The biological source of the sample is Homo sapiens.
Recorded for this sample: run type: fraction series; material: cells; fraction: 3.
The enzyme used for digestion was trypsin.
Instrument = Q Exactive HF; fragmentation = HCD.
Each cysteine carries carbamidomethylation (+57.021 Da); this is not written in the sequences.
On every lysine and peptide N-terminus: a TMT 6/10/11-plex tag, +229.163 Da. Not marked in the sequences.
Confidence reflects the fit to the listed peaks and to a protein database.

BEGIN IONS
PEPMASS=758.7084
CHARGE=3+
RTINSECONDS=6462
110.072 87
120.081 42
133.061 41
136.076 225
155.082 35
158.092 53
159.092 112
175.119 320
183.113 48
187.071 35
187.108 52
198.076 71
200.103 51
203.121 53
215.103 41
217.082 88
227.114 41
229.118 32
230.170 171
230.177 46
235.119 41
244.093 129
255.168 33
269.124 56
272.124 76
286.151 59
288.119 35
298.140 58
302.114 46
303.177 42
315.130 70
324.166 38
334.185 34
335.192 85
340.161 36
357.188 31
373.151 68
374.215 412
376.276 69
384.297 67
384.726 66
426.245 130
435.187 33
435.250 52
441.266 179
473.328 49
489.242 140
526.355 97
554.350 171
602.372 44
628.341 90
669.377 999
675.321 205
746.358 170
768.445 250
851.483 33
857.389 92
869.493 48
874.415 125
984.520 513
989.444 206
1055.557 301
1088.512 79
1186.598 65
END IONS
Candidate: PNIDVTDAMVDQAWDAQR (high)
Molecular formula: C94[13C]4H153N26[15N]O33S
Error: +3.7 ppm
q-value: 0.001
Source protein: Angiotensin-converting enzyme 2 (ACE2, Q9BYF1)
Species: Homo sapiens
Observed mass: 2273.103 Da
Stretches of unproven order: P1-N2
Labelled peaks:
158.092	y1-NH3
159.092	immonium W
175.119	y1
187.071	int. DA
187.108	int. DV-CO
200.103	int. QA
215.103	int. DV
217.082	int. TD
229.118	int. ID
230.170	tag ion
244.093	int. DQ
286.151	y2-NH3
288.119	int. TDA
302.114	int. WD
303.177	y2
315.130	int. DQA
357.188	y3-NH3
373.151	int. AWD
374.215	y3
441.266	b2
489.242	y4
526.355	a3
554.350	b3
669.377	b4
675.321	y5
746.358	y6
768.445	b5
851.483	b6-H2O
857.389	y7-NH3
869.493	b6
874.415	y7
984.520	b7
989.444	y8
1055.557	b8
1088.512	y9
1186.598	b9